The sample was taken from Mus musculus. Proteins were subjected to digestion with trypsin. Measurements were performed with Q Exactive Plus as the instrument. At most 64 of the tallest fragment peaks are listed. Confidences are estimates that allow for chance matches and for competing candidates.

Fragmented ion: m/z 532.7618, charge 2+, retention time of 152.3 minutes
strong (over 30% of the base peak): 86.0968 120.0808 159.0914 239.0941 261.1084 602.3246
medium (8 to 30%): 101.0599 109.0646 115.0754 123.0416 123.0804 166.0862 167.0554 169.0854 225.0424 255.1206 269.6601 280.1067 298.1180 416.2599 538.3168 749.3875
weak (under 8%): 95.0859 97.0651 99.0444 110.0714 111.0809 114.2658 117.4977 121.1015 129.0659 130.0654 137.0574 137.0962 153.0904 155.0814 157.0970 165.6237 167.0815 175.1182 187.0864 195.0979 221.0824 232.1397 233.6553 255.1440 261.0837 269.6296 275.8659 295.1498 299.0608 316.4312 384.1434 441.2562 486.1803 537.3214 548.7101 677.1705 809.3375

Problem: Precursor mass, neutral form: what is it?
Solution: It comes to 1063.509 Da, via (m/z − 1.00728) × 2.

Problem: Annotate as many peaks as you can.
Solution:
175.1182: y1
232.1397: y2
416.2599: y4
602.3246: y6
749.3875: y7
298.1180: b2-H2O
129.0659: internal-AG
86.0968: imm(L/I)
120.0808: imm(F)
159.0914: imm(W)

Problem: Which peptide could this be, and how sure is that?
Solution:
* [+42.0106]-SWFADLAGR, 99%

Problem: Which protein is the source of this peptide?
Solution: Golgin subfamily A member 5 (Golga5, Q9QYE6), residues 2 to 10.

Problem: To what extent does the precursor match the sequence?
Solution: Computed m/z 532.7616, giving +0.3 ppm error.

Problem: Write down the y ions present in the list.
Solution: y1, y2, y4, y6 and y7.